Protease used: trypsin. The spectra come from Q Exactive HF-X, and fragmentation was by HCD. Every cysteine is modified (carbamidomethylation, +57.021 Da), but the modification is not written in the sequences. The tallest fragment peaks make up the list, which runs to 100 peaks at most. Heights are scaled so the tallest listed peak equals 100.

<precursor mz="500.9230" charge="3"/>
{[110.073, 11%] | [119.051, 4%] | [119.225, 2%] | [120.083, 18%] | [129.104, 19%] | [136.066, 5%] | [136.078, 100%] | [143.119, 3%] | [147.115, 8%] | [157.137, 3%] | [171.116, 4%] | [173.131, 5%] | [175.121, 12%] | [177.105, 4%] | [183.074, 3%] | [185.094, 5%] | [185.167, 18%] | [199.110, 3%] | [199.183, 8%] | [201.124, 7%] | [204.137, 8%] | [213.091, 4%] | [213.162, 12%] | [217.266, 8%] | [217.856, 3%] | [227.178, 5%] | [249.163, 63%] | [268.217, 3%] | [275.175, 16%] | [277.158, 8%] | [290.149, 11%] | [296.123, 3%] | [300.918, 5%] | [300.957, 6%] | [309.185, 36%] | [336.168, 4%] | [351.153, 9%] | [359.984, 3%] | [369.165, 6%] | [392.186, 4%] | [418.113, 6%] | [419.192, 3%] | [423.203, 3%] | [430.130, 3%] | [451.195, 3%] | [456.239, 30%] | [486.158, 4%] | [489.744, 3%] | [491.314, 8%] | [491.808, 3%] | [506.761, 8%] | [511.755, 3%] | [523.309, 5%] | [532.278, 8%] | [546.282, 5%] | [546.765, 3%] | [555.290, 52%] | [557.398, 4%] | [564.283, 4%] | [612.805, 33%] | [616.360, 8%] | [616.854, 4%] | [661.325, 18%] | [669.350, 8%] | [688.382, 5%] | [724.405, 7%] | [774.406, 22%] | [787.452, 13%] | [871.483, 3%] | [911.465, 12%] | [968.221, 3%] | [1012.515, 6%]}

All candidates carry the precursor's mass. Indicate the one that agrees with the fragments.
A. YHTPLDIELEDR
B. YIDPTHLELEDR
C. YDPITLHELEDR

YIDPTHLELEDR, option B.

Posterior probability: 99%
Fragment assignments: 136.078: imm Y; 249.163: a2; 555.290: y9^2; 612.805: y10^2; 456.239: y7^2; 774.406: y6; 661.325: y5; 175.121: y1; 911.465: y7; 110.073: imm H; 290.149: y2; 532.278: y4; 506.761: y8^2; 277.158: b2; 669.350: y11^2; 1012.515: y8; 185.094: int(DP-CO); 546.282: y9-H2O^2; 213.091: int(DP); 171.116: int(PT-CO); 336.168: int(PTH); 392.186: b3; 419.192: y3; 199.110: int(PT); 451.195: int(DPTH)